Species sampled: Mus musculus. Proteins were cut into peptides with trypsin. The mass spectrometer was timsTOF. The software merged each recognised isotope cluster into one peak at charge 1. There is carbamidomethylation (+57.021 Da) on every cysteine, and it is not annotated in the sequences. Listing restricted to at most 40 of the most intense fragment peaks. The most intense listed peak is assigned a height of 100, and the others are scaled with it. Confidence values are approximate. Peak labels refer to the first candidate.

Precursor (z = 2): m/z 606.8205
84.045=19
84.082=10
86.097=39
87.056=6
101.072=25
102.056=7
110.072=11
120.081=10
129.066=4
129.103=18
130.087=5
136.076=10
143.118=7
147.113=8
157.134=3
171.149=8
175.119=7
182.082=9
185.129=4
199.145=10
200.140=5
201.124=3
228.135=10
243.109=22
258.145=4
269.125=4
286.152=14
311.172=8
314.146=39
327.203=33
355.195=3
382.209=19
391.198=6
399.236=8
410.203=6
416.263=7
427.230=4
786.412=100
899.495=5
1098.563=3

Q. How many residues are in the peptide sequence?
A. 12 residues long.

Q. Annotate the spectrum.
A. 175.119 (y1 +R), 416.263 (y3 +QI), 786.412 (y7), 899.495 (y8 +I), 129.066 (b2 +AG), 243.109 (b3 +N), 314.146 (b4 +A), 427.230 (b5 +I), 399.236 (y3-NH3), 410.203 (b5-NH3), 101.072 (a2), 286.152 (a4), 157.134 (internal AI-CO), 185.129 (internal AI), 84.045 (Imm-Q-NH3), 86.097 (Imm-L/I), 87.056 (Imm-N)

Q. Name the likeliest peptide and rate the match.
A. AGNAIPSADQIR
How sure: high, 99%